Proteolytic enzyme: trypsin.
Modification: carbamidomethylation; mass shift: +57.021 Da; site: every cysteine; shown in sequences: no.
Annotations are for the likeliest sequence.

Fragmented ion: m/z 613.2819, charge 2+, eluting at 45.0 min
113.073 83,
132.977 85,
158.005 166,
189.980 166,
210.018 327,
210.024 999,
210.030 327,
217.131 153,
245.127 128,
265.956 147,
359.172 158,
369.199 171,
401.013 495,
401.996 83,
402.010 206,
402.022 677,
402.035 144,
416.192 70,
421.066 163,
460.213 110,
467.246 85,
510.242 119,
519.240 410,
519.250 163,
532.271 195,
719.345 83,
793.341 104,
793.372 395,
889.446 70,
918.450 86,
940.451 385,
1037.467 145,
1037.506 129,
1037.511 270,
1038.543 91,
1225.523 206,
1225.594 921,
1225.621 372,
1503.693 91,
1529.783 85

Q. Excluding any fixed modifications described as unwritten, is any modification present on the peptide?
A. No, there is none to report.

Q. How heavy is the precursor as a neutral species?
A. Neutral mass: 1224.549 Da; formula: (m/z − 1.00728) × 2.

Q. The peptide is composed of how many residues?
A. Length: 10 residues.

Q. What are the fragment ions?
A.
369.199	y(3)
519.250	y(8)^2
532.271	y(4)
793.372	y(6)
940.451	y(7)
1037.506	y(8)

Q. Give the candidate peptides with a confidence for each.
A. GMPFNFYHGR
Probability correct: 99%

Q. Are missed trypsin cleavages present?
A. No, none.

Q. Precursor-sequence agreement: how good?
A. Using the theoretical m/z of 613.2822, one obtains an error of -0.5 ppm.